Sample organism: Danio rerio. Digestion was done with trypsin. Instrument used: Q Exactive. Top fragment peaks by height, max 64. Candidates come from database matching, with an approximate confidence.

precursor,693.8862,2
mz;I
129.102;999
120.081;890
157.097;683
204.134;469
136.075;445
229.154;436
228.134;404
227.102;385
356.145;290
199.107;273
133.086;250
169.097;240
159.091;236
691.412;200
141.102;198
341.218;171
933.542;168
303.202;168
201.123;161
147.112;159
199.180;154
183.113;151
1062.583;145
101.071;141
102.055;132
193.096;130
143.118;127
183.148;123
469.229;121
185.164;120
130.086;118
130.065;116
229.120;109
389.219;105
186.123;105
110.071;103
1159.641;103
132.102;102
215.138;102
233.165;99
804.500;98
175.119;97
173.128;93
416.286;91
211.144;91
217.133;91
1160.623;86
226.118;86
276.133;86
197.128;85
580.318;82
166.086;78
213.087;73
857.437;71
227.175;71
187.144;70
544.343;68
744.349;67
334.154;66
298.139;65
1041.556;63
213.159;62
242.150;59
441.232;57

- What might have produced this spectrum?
  - GVAPEEIFQLVGK (99%)

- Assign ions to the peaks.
  129.102: a2; 120.081: imm F; 157.097: b2; 204.134: y2; 228.134: b3; 227.102: PE internal; 356.145: PEE internal; 199.107: PE-28 internal; 169.097: AP internal; 691.412: y6; 141.102: AP-28 internal; 341.218: QLV internal; 933.542: y8; 303.202: y3; 147.112: y1; 1062.583: y9; 101.071: imm Q; 102.055: imm E; 469.229: PEEI internal; 185.164: LV-28 internal; 130.086: y1-17; 389.219: IFQ internal; 186.123: y2-18; 1159.641: y10; 804.500: y7; 416.286: y4; 276.133: FQ internal; 580.318: y10(2+); 544.343: y5; 298.139: APE internal; 213.159: LV internal; 242.150: QL internal

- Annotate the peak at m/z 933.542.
  The ion y8 gives the peak at m/z 933.542; it corresponds to the last 8 residues (EIFQLVGK), charge 1+.